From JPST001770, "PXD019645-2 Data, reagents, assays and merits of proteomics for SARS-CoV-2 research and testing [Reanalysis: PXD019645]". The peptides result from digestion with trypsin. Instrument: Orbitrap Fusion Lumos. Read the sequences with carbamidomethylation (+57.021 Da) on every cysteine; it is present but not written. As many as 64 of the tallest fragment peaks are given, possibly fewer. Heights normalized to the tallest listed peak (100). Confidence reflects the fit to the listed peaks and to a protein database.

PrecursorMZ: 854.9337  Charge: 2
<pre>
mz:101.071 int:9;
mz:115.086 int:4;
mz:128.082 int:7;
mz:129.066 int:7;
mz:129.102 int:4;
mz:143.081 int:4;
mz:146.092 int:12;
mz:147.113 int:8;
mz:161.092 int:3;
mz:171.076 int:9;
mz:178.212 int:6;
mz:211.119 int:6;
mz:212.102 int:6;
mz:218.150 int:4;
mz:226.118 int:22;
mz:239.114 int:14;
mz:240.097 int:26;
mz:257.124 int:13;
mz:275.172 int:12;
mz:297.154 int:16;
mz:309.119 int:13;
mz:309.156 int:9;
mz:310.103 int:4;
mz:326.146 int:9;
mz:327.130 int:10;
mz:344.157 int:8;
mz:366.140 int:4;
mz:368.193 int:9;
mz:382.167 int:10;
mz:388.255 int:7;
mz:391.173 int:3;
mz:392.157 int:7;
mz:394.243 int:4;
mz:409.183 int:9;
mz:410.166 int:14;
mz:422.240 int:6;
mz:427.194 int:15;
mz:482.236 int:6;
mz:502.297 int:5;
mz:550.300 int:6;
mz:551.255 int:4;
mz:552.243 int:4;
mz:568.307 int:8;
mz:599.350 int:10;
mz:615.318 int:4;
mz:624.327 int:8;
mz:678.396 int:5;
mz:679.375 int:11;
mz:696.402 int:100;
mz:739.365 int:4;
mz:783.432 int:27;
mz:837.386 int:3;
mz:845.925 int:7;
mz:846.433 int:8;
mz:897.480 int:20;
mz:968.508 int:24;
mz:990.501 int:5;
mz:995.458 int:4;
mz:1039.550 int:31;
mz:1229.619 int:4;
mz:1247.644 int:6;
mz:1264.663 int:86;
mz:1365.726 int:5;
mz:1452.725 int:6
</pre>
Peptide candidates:
  QQSTPQAANSPPNLGAK (confidence 99%)
PTMs: none
Molecular formula: C71H117N23O26
Calculated mass: 1707.8540 Da
Explained intensity: 80%
Bonds covered: 14 of 16
Neutral mass: 1707.853 Da
Order not fixed by the main ion series: P5-Q6
Matched peaks: y7 696.402; y13 1264.663; y11 1039.550; y8 783.432; b2-NH3 240.097; y10 968.508; internal PQ 226.118; y9 897.480; internal PQA 297.154; b4-H2O 427.194; b2-H2O 239.114; b2 257.124; y3 275.172; y7-NH3 679.375; y6 599.350; b3-NH3 327.130; internal PQAA 368.193; a1 101.071; internal PPN 309.156; b3-H2O 326.146; y13-NH3²⁺ 624.327; precursor-NH3²⁺ 846.433; y1 147.113; b3 344.157; y4 388.255; internal GA 129.066; precursor-H2O²⁺ 845.925; internal PPNL 422.240; y15 1452.725; internal PN 212.102; y13-NH3 1247.644; internal PQAAN 482.236; internal PPNLGA 550.300; y5 502.297; y14 1365.726; b10-H2O 995.458; internal AA-CO 115.086; y2 218.150; internal AA 143.081; y1-H2O 129.102